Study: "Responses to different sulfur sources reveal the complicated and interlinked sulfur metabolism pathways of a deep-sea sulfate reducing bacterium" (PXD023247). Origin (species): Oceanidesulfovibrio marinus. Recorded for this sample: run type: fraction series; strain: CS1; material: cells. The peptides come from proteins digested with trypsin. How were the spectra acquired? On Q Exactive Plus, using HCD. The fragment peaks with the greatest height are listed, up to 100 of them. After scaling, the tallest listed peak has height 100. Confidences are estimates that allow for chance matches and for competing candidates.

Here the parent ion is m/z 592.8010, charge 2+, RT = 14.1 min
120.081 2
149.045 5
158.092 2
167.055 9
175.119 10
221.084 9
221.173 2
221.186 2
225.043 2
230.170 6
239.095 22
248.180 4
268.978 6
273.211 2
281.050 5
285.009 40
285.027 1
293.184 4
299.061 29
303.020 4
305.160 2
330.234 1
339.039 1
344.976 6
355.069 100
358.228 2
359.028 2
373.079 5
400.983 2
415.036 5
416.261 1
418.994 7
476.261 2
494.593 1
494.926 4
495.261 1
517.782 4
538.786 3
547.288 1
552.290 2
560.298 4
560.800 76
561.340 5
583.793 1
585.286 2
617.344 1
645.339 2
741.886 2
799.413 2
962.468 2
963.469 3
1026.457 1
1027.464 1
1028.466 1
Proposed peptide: (+229.16)-QTGEM(+15.99)AFR
Conf.: very likely
PTMs: a TMT 6/10/11-plex tag on the N-terminus and oxidation on M5; Theoretical neutral mass: 1183.5858 Da; Mass error: +1.3 ppm; Bonds covered: 3 of 7; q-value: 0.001
Labelled peaks: 120.081 -> immonium F, 158.092 -> y(1)-NH3, 175.119 -> y(1), 230.170 -> whole tag, 305.160 -> y(2)-NH3, 330.234 -> a(1), 358.228 -> b(1), 476.261 -> y(4)-CH4SO, 560.800 -> parent-CH4SO++, 583.793 -> parent-H2O++, 617.344 -> a(4), 645.339 -> b(4), 799.413 -> b(6)-CH4SO